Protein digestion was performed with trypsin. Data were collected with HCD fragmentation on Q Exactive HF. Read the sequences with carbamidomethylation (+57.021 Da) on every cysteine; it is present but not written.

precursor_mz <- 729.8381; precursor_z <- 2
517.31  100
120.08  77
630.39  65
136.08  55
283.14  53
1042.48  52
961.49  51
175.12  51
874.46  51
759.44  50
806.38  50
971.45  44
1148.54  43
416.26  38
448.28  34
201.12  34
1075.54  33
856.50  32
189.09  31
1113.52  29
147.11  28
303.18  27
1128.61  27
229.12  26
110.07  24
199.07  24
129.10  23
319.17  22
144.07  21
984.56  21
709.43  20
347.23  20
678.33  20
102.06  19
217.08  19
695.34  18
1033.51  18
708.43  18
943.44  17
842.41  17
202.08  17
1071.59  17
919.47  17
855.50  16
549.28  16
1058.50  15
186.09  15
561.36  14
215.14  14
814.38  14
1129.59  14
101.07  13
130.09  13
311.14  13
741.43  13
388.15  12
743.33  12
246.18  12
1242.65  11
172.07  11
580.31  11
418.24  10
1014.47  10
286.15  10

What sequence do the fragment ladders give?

Precursor: m/z 729.8381; charge: 2+; neutral mass: 1457.662 Da.

From the C-terminus, the y series, with water plus one proton (19.018) as its origin:
y1 175.12: +156.10 = R
y3 319.17: +144.05 = a mass that would fit G + S
y4 418.24: +99.07 = V
y5 549.28: +131.04 = M
y6 678.33: +129.05 = E
y7 806.38: +128.05 = Q
y8 919.47: +113.09 = L/I
y9 1033.51: +114.04 = N
y10 1148.54: +115.03 = D
The gap from the last y ion to the whole peptide (MH+) is 310.13, which corresponds to a mass that would fit F + Y

These singly charged ions give only part of the sequence: [310.13]DNLQEMV[144.05]R. Any L could be I.

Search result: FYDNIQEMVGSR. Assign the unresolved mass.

310.13: FY, 310.132 by calculation
144.05: GS, 144.053 by calculation
The whole peptide comes to 1457.661 Da, against 1457.662 measured.

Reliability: 0.99
Assignments: 101.07 imm. Q, 102.06 imm. E, 120.08 imm. F, 136.08 imm. Y, 175.12 y1, 283.14 a2, 311.14 b2, 319.17 y3, 418.24 y4, 549.28 y5, 678.33 y6, 806.38 y7, 919.47 y8, 1033.51 y9, 1148.54 y10